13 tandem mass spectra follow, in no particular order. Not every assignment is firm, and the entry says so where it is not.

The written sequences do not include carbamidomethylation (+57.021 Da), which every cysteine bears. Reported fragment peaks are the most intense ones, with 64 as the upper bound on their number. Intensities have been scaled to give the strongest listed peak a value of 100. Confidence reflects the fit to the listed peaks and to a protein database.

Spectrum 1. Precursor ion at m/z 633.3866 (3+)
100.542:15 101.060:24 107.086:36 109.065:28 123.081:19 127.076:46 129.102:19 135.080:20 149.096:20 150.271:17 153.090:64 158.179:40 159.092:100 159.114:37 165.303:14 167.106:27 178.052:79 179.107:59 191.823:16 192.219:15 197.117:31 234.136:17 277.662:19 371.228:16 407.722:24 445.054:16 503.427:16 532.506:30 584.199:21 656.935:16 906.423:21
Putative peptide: unknown
Observed mass: 1897.138 Da

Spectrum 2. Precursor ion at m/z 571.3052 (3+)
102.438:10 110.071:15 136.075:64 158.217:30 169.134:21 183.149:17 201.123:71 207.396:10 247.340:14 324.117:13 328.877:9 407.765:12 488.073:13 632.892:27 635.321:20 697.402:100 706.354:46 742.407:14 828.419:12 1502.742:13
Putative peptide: LSEIKISAADYAQFR
Conf.: 0.55
Observed mass: 1710.894 Da
What each peak is: Y immonium = 136.075 | b2+ = 201.123 | y11++ = 635.321

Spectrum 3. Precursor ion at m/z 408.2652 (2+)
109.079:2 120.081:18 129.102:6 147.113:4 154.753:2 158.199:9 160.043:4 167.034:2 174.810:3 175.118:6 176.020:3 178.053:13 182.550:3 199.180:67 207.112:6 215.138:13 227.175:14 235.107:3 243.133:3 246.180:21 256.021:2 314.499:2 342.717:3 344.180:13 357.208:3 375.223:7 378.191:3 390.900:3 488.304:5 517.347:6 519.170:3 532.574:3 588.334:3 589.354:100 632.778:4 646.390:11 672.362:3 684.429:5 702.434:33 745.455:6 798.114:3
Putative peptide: ILTIEVK
Conf.: 0.98
Modified residues: none; Formula: C38H70N8O11; Theoretical neutral mass: 814.5164 Da; Backbone bonds with an ion: 6 of 6; Organism: Homo sapiens; Observed mass: 814.516 Da
What each peak is: y1-H2O+ = 129.102 | y1+ = 147.113 | a2+ = 199.180 | internal LT = 215.138 | b2+ = 227.175 | internal IE = 243.133 | y2+ = 246.180 | y6-H2O++ = 342.717 | internal TIE = 344.180 | y3+ = 375.223 | y4+ = 488.304 | y5+ = 589.354 | y6-H2O+ = 684.429 | y6+ = 702.434

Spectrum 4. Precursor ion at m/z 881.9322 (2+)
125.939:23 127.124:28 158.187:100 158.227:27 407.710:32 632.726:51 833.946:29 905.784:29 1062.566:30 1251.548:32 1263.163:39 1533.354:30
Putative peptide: VSNAEEANSISNSKGQK
Conf.: 0.60
Observed mass: 1761.850 Da
What each peak is: y10+ = 1062.566

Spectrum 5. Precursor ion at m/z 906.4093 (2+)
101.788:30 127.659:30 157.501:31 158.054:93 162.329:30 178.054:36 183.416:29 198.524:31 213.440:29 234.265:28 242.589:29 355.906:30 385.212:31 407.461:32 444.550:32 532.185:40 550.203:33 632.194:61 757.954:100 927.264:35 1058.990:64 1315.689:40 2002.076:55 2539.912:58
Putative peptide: no confident match
Observed mass: 1810.804 Da

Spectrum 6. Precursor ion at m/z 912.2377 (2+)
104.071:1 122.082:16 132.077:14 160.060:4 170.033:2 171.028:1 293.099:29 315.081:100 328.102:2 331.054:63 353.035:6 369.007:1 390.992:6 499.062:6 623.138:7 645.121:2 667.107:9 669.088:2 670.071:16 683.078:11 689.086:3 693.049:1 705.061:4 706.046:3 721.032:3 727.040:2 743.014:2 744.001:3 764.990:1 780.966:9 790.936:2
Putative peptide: unassigned
Observed mass: 1822.461 Da

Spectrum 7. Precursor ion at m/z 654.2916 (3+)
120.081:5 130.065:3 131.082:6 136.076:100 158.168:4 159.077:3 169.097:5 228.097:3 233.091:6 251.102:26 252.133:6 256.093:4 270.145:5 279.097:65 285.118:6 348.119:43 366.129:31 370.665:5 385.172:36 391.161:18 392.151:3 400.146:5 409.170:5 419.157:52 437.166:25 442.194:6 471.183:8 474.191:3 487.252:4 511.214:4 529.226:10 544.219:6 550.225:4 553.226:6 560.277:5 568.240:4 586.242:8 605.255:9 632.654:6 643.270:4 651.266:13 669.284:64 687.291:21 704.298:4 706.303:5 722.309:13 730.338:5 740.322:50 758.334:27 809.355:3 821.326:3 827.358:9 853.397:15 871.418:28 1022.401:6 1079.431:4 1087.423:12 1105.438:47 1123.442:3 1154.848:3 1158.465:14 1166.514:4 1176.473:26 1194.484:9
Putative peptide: unidentified
Observed mass: 1959.853 Da

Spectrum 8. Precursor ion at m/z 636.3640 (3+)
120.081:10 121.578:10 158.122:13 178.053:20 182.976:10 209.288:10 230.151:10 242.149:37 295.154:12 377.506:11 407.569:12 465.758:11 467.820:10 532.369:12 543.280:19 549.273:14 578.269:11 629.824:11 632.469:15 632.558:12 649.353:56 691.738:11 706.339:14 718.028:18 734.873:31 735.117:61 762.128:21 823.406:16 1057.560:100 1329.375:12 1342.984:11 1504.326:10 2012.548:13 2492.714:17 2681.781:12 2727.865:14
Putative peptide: QLVKNIPPSDMPQIKAK
Conf.: 0.45
Observed mass: 1906.070 Da
What each peak is: b2+ = 242.149 | y8++ = 465.758

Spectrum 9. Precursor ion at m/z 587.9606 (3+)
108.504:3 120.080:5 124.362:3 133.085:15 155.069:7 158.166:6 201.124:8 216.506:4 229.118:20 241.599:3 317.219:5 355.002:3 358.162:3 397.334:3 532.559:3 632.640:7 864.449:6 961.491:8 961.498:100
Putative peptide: no confident match
Observed mass: 1760.860 Da

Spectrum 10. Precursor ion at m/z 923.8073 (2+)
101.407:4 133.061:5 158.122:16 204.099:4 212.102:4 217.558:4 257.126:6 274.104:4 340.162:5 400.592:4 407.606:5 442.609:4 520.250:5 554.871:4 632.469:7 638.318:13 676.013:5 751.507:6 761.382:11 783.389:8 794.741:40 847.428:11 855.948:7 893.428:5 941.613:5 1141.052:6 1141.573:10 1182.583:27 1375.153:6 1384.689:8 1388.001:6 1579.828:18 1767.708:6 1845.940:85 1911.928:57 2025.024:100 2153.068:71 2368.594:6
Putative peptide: none found
Observed mass: 1845.600 Da

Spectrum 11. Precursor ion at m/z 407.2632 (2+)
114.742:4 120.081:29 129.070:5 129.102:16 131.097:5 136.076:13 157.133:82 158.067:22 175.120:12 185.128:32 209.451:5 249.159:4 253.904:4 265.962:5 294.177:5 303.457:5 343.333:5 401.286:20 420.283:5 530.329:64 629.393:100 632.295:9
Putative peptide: ALVELLR
Conf.: 0.70
Observed mass: 812.512 Da
What each peak is: a2+ = 157.133 | y1+ = 175.120 | b2+ = 185.128 | y3+ = 401.286 | y4+ = 530.329 | y5+ = 629.393

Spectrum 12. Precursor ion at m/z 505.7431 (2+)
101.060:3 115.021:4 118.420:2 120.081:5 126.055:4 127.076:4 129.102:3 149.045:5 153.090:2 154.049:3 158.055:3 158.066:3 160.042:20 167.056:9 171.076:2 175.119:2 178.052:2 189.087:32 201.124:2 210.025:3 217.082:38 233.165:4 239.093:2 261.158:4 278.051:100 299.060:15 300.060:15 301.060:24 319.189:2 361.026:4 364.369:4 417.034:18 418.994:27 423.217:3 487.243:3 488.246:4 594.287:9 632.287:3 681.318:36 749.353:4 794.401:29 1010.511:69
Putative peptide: SELSGNFEK
Conf.: 0.85
Modified residues: none; Formula: C43H67N11O17; Theoretical neutral mass: 1009.4716 Da; Backbone bonds with an ion: 3 of 8; Observed mass: 1009.472 Da
What each peak is: F immonium = 120.081 | y1-H2O+ = 129.102 | a2+ = 189.087 | b2+ = 217.082 | y5+ = 594.287 | y6+ = 681.318 | y7+ = 794.401

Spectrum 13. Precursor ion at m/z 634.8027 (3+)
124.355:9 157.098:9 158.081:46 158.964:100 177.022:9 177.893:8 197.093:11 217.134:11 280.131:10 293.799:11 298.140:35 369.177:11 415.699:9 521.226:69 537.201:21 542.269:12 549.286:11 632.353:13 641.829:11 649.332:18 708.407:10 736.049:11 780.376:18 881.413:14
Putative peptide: not identified
Observed mass: 1901.386 Da

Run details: Species: Homo sapiens. The digest was prepared with trypsin. The peptides were measured on Q Exactive. Multiply charged fragments may be listed at their singly charged m/z, since the data were charge-deconvoluted.